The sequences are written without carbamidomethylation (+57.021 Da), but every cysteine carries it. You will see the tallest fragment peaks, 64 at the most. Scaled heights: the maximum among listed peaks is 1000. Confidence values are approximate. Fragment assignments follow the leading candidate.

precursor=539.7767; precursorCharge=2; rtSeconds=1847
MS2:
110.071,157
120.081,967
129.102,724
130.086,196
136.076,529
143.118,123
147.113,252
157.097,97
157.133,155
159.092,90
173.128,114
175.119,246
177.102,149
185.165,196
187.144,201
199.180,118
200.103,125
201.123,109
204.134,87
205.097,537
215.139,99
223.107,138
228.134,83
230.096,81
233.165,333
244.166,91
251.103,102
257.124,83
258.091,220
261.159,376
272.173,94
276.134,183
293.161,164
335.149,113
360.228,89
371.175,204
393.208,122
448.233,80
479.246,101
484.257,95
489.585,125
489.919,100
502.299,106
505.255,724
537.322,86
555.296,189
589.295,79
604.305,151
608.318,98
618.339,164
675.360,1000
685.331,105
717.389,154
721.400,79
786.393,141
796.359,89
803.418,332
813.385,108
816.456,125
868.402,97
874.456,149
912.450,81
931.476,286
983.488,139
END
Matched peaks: y1 (175.119); y2 (335.149); y3 (448.233); y4 (505.255); y5 (618.339); y6 (675.360); y7 (803.418); y8 (874.456); y9 (931.476); b2 (205.097); b3 (276.134); y7-NH3 (786.393); a2 (177.102); int. GIG (228.134); int. GAQ (257.124); immonium F (120.081)
What it could be:
- FGAQGIGLCR (0.99)
Mods: only the fixed ones; Calculated mass: 1077.5389 Da; Matched intensity: 41%; Residues whose order the peaks leave open: none

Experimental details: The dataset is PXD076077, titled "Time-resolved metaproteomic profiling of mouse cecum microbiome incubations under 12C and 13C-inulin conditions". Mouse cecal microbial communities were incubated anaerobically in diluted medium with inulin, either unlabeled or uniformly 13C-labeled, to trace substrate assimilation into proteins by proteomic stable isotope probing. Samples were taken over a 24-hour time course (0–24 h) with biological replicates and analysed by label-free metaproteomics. enzyme=trypsin. Measured on Orbitrap Fusion (HCD).